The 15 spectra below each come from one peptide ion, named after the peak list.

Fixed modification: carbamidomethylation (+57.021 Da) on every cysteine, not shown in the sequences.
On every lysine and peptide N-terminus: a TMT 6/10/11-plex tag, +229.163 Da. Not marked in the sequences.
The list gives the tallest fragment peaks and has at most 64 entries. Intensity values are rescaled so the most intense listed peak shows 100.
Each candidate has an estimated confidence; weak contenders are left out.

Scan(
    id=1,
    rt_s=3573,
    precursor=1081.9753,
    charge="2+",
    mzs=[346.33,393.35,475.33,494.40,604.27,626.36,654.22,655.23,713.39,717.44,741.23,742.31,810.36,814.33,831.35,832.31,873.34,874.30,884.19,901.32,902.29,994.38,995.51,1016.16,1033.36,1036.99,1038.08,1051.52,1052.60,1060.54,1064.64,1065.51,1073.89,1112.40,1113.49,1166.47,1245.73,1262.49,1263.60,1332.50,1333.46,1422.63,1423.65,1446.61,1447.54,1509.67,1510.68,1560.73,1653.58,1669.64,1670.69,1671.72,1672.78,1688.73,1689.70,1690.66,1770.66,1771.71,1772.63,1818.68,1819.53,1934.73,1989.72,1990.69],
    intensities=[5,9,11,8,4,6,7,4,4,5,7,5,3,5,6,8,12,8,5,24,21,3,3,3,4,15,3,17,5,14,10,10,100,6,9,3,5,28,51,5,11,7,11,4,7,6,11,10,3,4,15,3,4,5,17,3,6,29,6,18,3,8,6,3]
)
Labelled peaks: 346.33 (y3), 475.33 (y4), 604.27 (y5), 717.44 (y6), 831.35 (y7), 994.38 (y8), 1051.52 (y9), 1262.49 (y11), 1422.63 (y12), 1509.67 (y13), 1669.64 (y14), 1770.66 (y15), 393.35 (b1), 494.40 (b2), 654.22 (b3), 741.23 (b4), 901.32 (b5), 1112.40 (b7), 1332.50 (b9), 1446.61 (b10), 1688.73 (b12), 814.33 (y7-NH3), 1245.73 (y11-NH3), 1670.69 (b12-H2O), 626.36 (a3), 713.39 (a4), 873.34 (a5), 1073.89 (precursor-NH3^2+), 1052.60 (y9 iso1)
Interpretation: YTCSCPNGYNLEENGR (99%)
Molecular formula: C86[13C]4H136N25[15N]O32S2; Theoretical neutral mass: 2161.9360 Da

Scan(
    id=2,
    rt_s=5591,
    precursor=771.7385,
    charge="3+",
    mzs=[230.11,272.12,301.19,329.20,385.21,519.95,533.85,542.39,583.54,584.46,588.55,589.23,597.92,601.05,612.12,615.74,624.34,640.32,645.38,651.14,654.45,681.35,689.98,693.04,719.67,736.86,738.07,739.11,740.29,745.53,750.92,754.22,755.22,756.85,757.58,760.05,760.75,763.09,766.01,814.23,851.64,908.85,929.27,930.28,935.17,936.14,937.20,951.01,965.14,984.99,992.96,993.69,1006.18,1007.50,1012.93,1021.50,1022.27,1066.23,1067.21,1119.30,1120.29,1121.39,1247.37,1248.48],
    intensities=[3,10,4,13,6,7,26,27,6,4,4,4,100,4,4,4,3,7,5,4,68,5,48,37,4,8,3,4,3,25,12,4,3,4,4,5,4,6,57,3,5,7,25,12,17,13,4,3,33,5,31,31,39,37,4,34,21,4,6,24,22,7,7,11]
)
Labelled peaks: 272.12 (y2), 385.21 (y3), 612.12 (y5), 935.17 (y7), 1006.18 (y8), 1119.30 (y9), 1247.37 (y10), 693.04 (y11^2+), 992.96 (y17^2+), 329.20 (b1), 651.14 (b5), 814.23 (b6), 929.27 (b7), 1066.23 (b8), 533.85 (b8^2+), 597.92 (b9^2+), 654.45 (b10^2+), 689.98 (b11^2+), 965.14 (b15^2+), 1021.50 (b16^2+), 754.22 (y6-H2O), 930.28 (b7 iso1)
Interpretation: VPGPAYDHQIAYCNLLPR (99%)
Molecular formula: C102[13C]4H162N27[15N]O28S; Theoretical neutral mass: 2312.1939 Da

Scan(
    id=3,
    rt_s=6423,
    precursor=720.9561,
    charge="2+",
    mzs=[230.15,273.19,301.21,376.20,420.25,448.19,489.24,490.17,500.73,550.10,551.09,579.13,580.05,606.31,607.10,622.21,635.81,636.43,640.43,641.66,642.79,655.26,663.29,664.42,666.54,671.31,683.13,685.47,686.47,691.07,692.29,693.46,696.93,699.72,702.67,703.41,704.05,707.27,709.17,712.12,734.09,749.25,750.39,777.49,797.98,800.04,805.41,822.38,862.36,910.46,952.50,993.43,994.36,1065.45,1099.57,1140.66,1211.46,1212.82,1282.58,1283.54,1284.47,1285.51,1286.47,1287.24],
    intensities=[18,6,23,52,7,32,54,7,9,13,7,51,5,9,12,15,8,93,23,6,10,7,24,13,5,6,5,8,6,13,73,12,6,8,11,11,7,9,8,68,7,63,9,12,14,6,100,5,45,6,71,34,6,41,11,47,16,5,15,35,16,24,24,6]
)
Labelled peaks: 376.20 (y1), 489.24 (y2), 636.43 (y3), 749.25 (y4), 862.36 (y5), 993.43 (y6), 1140.66 (y7), 301.21 (b1), 448.19 (b2), 579.13 (b3), 692.29 (b4), 805.41 (b5), 952.50 (b6), 1065.45 (b7), 273.19 (a1), 420.25 (a2), 777.49 (a5), 712.12 (precursor-H2O^2+), 490.17 (y2 iso1), 580.05 (b3 iso1), 693.46 (b4 iso1), 750.39 (y4 iso1), 994.36 (y6 iso1)
Interpretation: AFMLLFLK (99%)
Molecular formula: C66[13C]8H119N11[15N]2O13S; Theoretical neutral mass: 1439.8980 Da

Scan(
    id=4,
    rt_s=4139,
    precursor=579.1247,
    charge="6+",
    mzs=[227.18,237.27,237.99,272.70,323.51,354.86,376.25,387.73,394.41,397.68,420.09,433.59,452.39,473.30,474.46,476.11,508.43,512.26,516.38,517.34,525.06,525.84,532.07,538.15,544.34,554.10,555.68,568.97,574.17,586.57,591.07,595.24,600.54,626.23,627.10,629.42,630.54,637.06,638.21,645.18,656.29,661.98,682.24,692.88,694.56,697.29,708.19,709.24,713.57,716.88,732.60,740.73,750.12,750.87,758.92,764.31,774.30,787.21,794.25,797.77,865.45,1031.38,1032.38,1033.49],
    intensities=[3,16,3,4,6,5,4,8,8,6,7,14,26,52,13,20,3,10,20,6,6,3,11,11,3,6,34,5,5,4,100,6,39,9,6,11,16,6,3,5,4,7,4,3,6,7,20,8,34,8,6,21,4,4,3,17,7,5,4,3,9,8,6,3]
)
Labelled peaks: 376.25 (y1), 473.30 (y2), 237.27 (y2^2+), 544.34 (y3), 591.07 (y11^2+), 574.17 (b4), 774.30 (b6), 387.73 (b6^2+), 452.39 (b7^2+), 1031.38 (b8), 516.38 (b8^2+), 629.42 (b10^2+), 713.57 (b12^2+), 474.46 (y2 iso1), 1032.38 (b8 iso1)
Interpretation: SEGAAEEQPEPAPAPEQEAAAPGPAAGGEAPK (90%)
Molecular formula: C143[13C]8H235N37[15N]2O54; Theoretical neutral mass: 3468.7051 Da

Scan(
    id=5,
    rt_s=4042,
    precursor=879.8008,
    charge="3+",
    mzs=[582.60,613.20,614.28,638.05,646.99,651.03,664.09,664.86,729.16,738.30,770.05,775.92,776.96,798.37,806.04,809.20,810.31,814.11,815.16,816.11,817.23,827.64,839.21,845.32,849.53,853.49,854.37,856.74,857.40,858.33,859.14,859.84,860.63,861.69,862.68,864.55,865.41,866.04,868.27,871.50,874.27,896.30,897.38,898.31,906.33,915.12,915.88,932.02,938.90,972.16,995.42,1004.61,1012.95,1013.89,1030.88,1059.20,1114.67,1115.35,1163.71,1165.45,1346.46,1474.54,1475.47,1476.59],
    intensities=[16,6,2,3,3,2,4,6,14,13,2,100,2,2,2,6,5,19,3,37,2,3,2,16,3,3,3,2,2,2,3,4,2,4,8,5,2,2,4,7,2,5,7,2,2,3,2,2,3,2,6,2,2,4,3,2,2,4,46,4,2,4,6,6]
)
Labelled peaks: 613.20 (y5), 809.20 (y7), 896.30 (y8), 1163.71 (y11), 582.60 (y11^2+), 1474.54 (b12), 738.30 (b12^2+), 871.50 (b15^2+), 729.16 (b12-H2O^2+ or b12-NH3^2+), 845.32 (y17-NH3^2+ or y17-H2O^2+), 614.28 (y5 iso1)
Interpretation: TCIAQQQGGTAEPGLSPVPVEIR (90%)
Molecular formula: C110[13C]4H190N31[15N]O37S; Theoretical neutral mass: 2636.3795 Da

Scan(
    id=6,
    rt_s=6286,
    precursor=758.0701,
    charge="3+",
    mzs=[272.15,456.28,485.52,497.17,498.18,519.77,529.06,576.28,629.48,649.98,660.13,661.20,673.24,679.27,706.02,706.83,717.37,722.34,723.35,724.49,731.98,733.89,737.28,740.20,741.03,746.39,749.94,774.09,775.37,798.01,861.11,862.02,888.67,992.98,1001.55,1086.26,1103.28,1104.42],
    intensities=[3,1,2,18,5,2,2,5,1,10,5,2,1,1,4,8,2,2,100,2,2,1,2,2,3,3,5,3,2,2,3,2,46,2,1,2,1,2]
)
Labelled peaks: 272.15 (y2), 497.17 (y4), 660.13 (y5), 774.09 (y6), 861.11 (y7), 649.98 (b10^2+), 706.83 (b11^2+), 749.94 (b12^2+), 888.67 (b14^2+), 576.28 (b9-H2O^2+), 498.18 (y4 iso1), 661.20 (y5 iso1), 862.02 (y7 iso1)
Interpretation: LLCGPQASIEISNYPQPR (90%)
Molecular formula: C97[13C]4H163N26[15N]O30S; Theoretical neutral mass: 2271.1884 Da

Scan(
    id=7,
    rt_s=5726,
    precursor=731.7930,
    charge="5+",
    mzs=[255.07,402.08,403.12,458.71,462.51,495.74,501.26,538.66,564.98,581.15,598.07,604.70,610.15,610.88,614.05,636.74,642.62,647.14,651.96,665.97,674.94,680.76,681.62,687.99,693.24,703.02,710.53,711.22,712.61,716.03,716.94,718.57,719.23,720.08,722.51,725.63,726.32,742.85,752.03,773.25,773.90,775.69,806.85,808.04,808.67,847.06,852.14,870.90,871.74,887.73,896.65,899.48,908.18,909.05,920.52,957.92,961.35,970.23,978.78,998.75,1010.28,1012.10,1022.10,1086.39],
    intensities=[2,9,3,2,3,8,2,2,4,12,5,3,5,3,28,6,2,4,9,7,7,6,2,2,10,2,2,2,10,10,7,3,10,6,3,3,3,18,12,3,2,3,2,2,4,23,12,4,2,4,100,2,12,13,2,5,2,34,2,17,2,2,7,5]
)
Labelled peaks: 665.97 (y11^2+), 752.03 (y13^2+), 808.67 (y14^2+), 852.14 (y15^2+), 1022.10 (y18^2+), 693.24 (b8^2+), 742.85 (b9^2+), 896.65 (b4-H2O)
Interpretation: KPTETQELVQQVLSLATQDSDNPDLRDR (90%)
Molecular formula: C149[13C]8H262N42[15N]2O55; Theoretical neutral mass: 3653.9266 Da

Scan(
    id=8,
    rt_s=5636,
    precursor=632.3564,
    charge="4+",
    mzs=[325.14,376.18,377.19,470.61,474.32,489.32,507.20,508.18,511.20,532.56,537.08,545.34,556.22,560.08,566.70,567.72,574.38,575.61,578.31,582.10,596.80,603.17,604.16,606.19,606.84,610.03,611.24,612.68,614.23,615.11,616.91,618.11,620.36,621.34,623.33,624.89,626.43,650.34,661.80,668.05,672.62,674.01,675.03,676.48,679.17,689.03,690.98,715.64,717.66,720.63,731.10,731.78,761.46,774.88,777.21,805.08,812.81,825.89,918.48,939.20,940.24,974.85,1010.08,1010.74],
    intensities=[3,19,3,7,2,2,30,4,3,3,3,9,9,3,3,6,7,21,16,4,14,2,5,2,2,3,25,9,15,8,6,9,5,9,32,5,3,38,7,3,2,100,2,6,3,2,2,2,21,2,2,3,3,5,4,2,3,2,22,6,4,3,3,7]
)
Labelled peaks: 376.18 (y1), 507.20 (y2), 578.31 (y3), 825.89 (y13^2+), 377.19 (y1 iso1), 508.18 (y2 iso1)
Interpretation: VLLHLAADPYPDVSDLAMK (90%)
Molecular formula: C110[13C]8H190N24[15N]2O32S; Theoretical neutral mass: 2525.3969 Da

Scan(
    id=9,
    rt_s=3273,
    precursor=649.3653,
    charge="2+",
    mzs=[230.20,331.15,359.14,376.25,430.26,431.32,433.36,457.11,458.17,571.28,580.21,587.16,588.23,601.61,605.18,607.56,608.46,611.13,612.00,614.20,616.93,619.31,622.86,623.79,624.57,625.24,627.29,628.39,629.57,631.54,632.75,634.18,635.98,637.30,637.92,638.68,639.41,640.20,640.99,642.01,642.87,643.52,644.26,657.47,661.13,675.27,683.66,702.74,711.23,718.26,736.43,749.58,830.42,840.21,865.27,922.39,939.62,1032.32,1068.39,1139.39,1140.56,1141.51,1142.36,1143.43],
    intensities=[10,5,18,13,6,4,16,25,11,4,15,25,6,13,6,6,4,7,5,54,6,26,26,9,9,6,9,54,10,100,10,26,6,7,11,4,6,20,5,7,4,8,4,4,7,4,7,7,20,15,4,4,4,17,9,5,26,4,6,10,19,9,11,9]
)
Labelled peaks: 376.25 (y1), 433.36 (y2), 580.21 (y3), 711.23 (y4), 840.21 (y5), 939.62 (y6), 359.14 (b1), 587.16 (b3), 718.26 (b4), 865.27 (b5), 331.15 (a1), 430.26 (a2), 640.20 (precursor-H2O^2+), 588.23 (b3 iso1)
Interpretation: EVEMFGK (99%)
Molecular formula: C53[13C]8H98N10[15N]2O16S; Theoretical neutral mass: 1296.7154 Da

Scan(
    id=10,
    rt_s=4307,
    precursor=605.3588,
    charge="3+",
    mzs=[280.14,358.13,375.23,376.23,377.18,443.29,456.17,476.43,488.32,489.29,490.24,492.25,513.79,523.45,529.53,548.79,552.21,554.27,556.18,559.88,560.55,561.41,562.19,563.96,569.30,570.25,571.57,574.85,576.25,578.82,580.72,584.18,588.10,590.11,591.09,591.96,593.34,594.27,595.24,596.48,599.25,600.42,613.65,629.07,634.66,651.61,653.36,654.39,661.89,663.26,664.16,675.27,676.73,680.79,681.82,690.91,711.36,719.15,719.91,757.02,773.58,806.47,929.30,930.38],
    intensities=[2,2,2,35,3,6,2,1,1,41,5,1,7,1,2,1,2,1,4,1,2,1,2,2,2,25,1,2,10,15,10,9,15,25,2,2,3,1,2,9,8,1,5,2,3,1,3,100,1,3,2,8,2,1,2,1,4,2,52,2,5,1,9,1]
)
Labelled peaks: 376.23 (y1), 489.29 (y2), 588.10 (y3), 675.27 (y4), 443.29 (y6^2+), 929.30 (b6), 513.79 (b7^2+), 613.65 (b9^2+), 663.26 (b10^2+), 719.91 (b11^2+), 654.39 (b10-H2O^2+), 570.25 (b8^2+ or y3-H2O), 599.25 (precursor-H2O^3+), 377.18 (y1 iso1), 490.24 (y2 iso1), 930.38 (b6 iso1)
Interpretation: QPVCTNPLSVLK (99%)
Molecular formula: C75[13C]8H142N18[15N]2O22S; Theoretical neutral mass: 1813.0537 Da

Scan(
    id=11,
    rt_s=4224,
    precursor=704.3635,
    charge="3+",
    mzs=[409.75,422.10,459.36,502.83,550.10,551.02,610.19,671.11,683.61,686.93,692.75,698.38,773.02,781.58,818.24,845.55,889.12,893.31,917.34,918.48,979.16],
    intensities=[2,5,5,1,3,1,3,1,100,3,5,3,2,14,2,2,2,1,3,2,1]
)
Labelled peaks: 422.10 (y3), 550.10 (y4), 979.16 (y8), 917.34 (b6), 610.19 (b9^2+), 781.58 (b12^2+), 845.55 (b13^2+), 698.38 (precursor-H2O^3+), 551.02 (y4 iso1), 918.48 (b6 iso1)
Interpretation: TVLQFVSQSDNIQSCR (90%)
Molecular formula: C86[13C]4H148N25[15N]O30S; Theoretical neutral mass: 2110.0680 Da

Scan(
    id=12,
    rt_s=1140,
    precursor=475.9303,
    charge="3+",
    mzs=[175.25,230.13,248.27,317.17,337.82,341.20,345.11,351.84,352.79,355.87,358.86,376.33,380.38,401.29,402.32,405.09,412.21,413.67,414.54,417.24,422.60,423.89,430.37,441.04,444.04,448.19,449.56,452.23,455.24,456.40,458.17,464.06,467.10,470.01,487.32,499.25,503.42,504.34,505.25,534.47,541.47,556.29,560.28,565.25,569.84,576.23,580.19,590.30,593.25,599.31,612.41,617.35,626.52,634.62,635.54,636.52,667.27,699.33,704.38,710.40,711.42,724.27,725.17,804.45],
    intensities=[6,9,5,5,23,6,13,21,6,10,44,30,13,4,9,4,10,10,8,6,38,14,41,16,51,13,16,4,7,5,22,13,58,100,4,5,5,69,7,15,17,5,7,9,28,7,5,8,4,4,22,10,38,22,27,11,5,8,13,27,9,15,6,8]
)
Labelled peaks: 345.11 (y3), 402.32 (y4), 499.25 (y5), 556.29 (y6), 710.40 (y8), 355.87 (y8^2+), 534.47 (y12^2+), 560.28 (b4), 358.86 (b5^2+), 464.06 (b8^2+), 541.47 (b10^2+), 569.84 (b11^2+), 626.52 (b12^2+), 699.33 (b5-NH3), 617.35 (b12-H2O^2+), 470.01 (precursor-H2O^3+), 711.42 (y8 iso1)
Interpretation: EGGSRPGGPGGIR (99%)
Molecular formula: C56[13C]4H101N20[15N]O19; Theoretical neutral mass: 1424.7687 Da

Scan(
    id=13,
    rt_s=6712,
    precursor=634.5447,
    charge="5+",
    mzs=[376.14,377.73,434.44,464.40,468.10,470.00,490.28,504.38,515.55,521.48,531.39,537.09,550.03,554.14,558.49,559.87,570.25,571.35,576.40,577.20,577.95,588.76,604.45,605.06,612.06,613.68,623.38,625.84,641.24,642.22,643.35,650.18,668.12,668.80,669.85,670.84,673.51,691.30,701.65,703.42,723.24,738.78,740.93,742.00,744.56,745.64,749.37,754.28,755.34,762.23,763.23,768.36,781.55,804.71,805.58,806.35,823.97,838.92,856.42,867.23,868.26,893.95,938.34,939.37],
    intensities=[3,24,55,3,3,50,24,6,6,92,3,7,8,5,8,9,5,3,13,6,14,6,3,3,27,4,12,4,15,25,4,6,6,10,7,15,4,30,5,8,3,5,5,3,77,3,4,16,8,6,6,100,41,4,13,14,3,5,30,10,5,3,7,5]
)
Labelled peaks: 376.14 (y1), 490.28 (y2), 576.40 (y8^2+), 781.55 (y12^2+), 521.48 (y12^3+), 838.92 (y13^2+), 559.87 (y13^3+), 642.22 (y15^3+), 744.56 (y17^3+), 768.36 (y18^3+), 570.25 (b4), 641.24 (b5), 754.28 (b6), 377.73 (b6^2+), 434.44 (b7^2+), 938.34 (b8), 703.42 (b11^2+), 623.38 (b10^2+ or b5-H2O), 867.23 (y21^3+ or b7), 755.34 (b6 iso1), 939.37 (b8 iso1)
Interpretation: ALGVALLACFCSDPELASHPQVLNK (99%)
Molecular formula: C135[13C]8H232N34[15N]2O40S2; Theoretical neutral mass: 3167.6877 Da

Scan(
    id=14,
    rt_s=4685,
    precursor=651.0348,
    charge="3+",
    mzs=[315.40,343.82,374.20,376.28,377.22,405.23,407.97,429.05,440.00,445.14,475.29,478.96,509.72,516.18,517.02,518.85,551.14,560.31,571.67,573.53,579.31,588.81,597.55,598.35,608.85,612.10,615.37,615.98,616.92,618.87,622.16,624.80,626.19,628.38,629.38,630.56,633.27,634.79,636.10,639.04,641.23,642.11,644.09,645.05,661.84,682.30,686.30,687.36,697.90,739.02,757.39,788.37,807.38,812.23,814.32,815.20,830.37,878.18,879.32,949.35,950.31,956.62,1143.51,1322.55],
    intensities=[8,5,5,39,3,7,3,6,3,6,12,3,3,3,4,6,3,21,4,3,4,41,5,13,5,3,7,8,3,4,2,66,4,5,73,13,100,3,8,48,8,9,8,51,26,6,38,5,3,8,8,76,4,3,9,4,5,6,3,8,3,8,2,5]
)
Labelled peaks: 376.28 (y1), 475.29 (y2), 629.38 (y4), 686.30 (y5), 757.39 (y6), 814.32 (y7), 579.31 (b3), 807.38 (b5), 949.35 (b7), 518.85 (b8^2+), 633.27 (b11^2+), 1322.55 (b12), 661.84 (b12^2+), 739.02 (b14^2+), 788.37 (b15^2+), 560.31 (b9-H2O^2+), 588.81 (b10-H2O^2+), 645.05 (precursor-H2O^3+), 377.22 (y1 iso1), 630.56 (y4 iso1), 687.36 (y5 iso1), 815.20 (y7 iso1), 950.31 (b7 iso1)
Interpretation: YSVEVAASTGAGPGVK (99%)
Molecular formula: C81[13C]8H145N19[15N]2O27; Theoretical neutral mass: 1950.0828 Da

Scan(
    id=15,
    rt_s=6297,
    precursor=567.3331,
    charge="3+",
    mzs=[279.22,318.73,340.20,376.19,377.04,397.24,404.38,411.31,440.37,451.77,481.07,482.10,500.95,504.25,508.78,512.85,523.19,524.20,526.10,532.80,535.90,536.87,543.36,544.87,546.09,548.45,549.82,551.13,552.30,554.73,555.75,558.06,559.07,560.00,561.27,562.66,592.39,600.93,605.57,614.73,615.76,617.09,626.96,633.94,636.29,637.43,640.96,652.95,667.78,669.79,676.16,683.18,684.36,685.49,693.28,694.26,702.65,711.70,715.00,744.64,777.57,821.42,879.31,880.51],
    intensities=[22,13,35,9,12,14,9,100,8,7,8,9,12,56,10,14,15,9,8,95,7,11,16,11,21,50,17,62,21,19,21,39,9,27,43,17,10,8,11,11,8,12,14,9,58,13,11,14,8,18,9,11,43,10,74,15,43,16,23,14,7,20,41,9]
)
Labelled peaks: 482.10 (y4), 636.29 (y6), 318.73 (y6^2+), 693.28 (y7), 879.31 (y8), 440.37 (y8^2+), 508.78 (y9^2+), 684.36 (b4), 821.42 (b5), 411.31 (b5^2+), 504.25 (b6^2+), 532.80 (b7^2+), 715.00 (b11^2+), 600.93 (b9-H2O^2+), 561.27 (precursor-H2O^3+), 637.43 (y6 iso1), 685.49 (b4 iso1), 694.26 (y7 iso1), 880.51 (y8 iso1)
Interpretation: DLLLHWGPGPLPR (98%)
Molecular formula: C78[13C]4H127N20[15N]O18; Theoretical neutral mass: 1698.9773 Da

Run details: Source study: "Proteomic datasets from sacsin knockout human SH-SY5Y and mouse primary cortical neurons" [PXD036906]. Origin (species): Mus musculus. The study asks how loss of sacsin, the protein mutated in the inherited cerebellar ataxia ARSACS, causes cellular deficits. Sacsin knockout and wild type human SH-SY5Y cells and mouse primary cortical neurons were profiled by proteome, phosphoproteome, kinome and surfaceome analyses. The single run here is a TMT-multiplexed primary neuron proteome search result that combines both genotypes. The proteins had been digested by trypsin. Tandem mass spectra were obtained by CID. Low-resolution MS/MS; allow 0.5 m/z on fragment masses.